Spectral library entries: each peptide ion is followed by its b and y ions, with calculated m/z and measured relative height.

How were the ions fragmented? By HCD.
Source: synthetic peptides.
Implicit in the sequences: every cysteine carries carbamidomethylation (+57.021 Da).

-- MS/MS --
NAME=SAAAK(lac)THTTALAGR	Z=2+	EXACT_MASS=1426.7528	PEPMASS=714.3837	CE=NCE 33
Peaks
> 159.076 27 = b2
> 175.119 16 = y1
> 230.114 52 = b3
> 232.140 8 = y2
> 301.151 26 = b4
> 303.178 13 = y3
> 413.730 10 = y8^2+
> 416.262 10 = y4
> 464.254 11 = y9^2+
> 487.299 19 = y5
> 501.267 8 = b5
> 564.312 27 = y10^2+
> 588.346 22 = y6
> 599.831 41 = y11^2+
> 602.314 6 = b6
> 635.349 38 = y12^2+
> 670.868 5 = y13^2+
> 689.394 54 = y7
> 739.373 8 = b7
> 826.453 71 = y8
> 927.501 100 = y9
> 1127.617 44 = y10
> 1198.654 16 = y11
> 1269.691 7 = y12

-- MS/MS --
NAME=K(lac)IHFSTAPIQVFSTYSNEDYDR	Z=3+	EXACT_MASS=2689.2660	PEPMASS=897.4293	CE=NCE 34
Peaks
> 175.119 85 = y1
> 290.146 13 = y2
> 429.229 14 = b7^2+
> 451.266 12 = b3
> 453.209 26 = y3
> 477.756 30 = b8^2+
> 534.298 11 = b9^2+
> 568.236 8 = y4
> 598.327 25 = b10^2+
> 598.335 25 = b4
> 647.861 6 = b11^2+
> 697.279 6 = y5
> 786.414 9 = b6
> 811.322 24 = y6
> 857.452 100 = b7
> 898.354 41 = y7
> 1061.417 48 = y8
> 1067.588 30 = b9
> 1162.465 24 = y9
> 1195.647 28 = b10
> 1249.497 56 = y10
> 1294.715 11 = b11
> 1396.565 39 = y11
> 1495.634 14 = y12

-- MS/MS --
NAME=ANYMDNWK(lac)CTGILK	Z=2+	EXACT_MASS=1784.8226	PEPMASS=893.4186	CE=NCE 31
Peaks
> 147.113 43 = y1
> 186.087 100 = b2
> 260.197 30 = y2
> 349.151 52 = b3
> 373.281 5 = y3
> 430.302 15 = y4
> 531.350 14 = y5
> 595.218 2 = b5
> 653.827 1 = y10^2+
> 691.381 1 = y6
> 857.900 3 = y13^2+
> 1095.456 6 = b8
> 1306.646 1 = y10
> 1413.556 1 = b11

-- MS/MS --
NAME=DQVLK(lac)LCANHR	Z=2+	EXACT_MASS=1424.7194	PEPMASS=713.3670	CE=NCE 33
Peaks
> 175.119 48 = y1
> 244.093 100 = b2
> 312.178 10 = y2
> 343.161 60 = b3
> 426.221 4 = y3
> 456.245 8 = b4
> 497.258 15 = y4
> 656.361 2 = b5
> 1000.513 10 = b8

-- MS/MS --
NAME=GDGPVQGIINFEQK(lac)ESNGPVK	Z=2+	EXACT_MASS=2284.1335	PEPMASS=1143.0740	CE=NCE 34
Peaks
> 147.113 28 = y1
> 327.130 27 = b4
> 343.234 22 = y3
> 400.255 53 = y4
> 426.198 39 = b5
> 514.298 43 = y5
> 554.257 17 = b6
> 601.330 81 = y6
> 611.278 18 = b7
> 724.362 21 = b8
> 730.373 50 = y7
> 837.446 10 = b9
> 930.479 47 = y16^2+
> 930.489 47 = y8
> 1058.548 27 = y9
> 1187.590 55 = y10
> 1334.659 49 = y11
> 1448.702 100 = y12
> 1561.786 87 = y13
> 1674.870 14 = y14
> 1731.891 45 = y15

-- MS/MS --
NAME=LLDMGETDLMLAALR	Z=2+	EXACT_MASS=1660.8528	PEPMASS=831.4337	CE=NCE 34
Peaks
> 175.119 27 = y1
> 227.175 26 = b2
> 288.203 7 = y2
> 342.202 68 = b3
> 359.240 12 = y3
> 430.277 21 = y4
> 473.243 2 = b4
> 543.361 19 = y5
> 659.307 2 = b6
> 674.402 22 = y6
> 760.355 2 = b7
> 787.486 38 = y7
> 875.382 3 = b8
> 902.513 30 = y8
> 1003.560 64 = y9
> 1132.603 27 = y10
> 1189.625 100 = y11
> 1320.665 34 = y12
> 1435.692 69 = y13
> 1548.776 3 = y14

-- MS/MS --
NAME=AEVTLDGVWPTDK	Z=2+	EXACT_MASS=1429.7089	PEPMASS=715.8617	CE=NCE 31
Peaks
> 147.113 14 = y1
> 201.087 100 = b2
> 262.140 15 = y2
> 300.155 17 = b3
> 363.187 7 = y3
> 401.203 13 = b4
> 460.240 88 = y4
> 646.320 38 = y5
> 680.343 1 = y12^2+
> 686.336 4 = b7
> 745.388 5 = y6
> 802.409 20 = y7
> 917.436 28 = y8
> 971.483 1 = b9
> 1030.520 23 = y9
> 1131.568 28 = y10
> 1230.636 4 = y11

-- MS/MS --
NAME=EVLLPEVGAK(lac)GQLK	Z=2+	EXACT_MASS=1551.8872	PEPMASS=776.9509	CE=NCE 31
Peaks
> 147.113 9 = y1
> 229.118 84 = b2
> 260.197 3 = y2
> 342.202 72 = b3
> 387.229 1 = y7^2+
> 388.255 1 = y3
> 445.277 9 = y4
> 455.286 4 = b4
> 501.285 1 = y9^2+
> 549.811 18 = y10^2+
> 552.339 1 = b5
> 645.393 9 = y5
> 716.430 8 = y6
> 773.452 19 = y7
> 780.450 8 = b7
> 872.520 11 = y8
> 1001.563 8 = y9
> 1098.615 100 = y10
> 1211.699 11 = y11
> 1324.783 2 = y12

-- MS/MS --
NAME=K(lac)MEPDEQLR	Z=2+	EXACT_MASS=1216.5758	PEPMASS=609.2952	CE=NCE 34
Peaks
> 175.119 70 = y1
> 288.203 12 = y2
> 332.164 5 = b2
> 416.262 28 = y3
> 545.304 100 = y4
> 558.259 3 = b4
> 660.331 39 = y5
> 930.387 3 = b7